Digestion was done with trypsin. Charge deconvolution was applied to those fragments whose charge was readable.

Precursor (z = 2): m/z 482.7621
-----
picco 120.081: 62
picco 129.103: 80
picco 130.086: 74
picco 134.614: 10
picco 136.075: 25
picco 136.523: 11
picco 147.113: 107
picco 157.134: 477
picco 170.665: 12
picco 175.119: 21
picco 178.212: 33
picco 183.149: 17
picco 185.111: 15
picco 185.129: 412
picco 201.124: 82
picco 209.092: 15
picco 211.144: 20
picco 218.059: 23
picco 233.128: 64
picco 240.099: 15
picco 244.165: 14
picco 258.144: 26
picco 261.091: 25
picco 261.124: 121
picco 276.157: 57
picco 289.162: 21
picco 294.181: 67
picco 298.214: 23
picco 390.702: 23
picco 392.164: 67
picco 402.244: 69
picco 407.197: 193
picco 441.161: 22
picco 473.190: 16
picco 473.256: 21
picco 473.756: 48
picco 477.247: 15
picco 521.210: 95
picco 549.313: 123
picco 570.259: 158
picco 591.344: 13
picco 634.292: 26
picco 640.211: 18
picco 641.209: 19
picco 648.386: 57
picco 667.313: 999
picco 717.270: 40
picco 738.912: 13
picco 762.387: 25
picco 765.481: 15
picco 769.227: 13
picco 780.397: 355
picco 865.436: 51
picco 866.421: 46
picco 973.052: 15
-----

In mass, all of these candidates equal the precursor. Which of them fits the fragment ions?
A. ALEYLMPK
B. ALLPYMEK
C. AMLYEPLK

B - ALLPYMEK.

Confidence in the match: near certain, 99%
Assignments: 129.103 [y1-H2O] | 130.086 [y1-NH3] | 136.075 [immonium Y] | 147.113 [y1] | 157.134 [a2] | 183.149 [int(LP-CO)] | 185.129 [b2] | 211.144 [int(LP)] | 233.128 [int(PY-CO)] | 258.144 [y2-H2O] | 261.091 [int(ME)] | 261.124 [int(PY)] | 276.157 [y2] | 298.214 [b3] | 390.702 [y6^2] | 392.164 [int(PYM)] | 407.197 [y3] | 473.756 [precursor-H2O^2] | 521.210 [int(PYME)] | 570.259 [y4] | 667.313 [y5] | 762.387 [y6-H2O] | 780.397 [y6]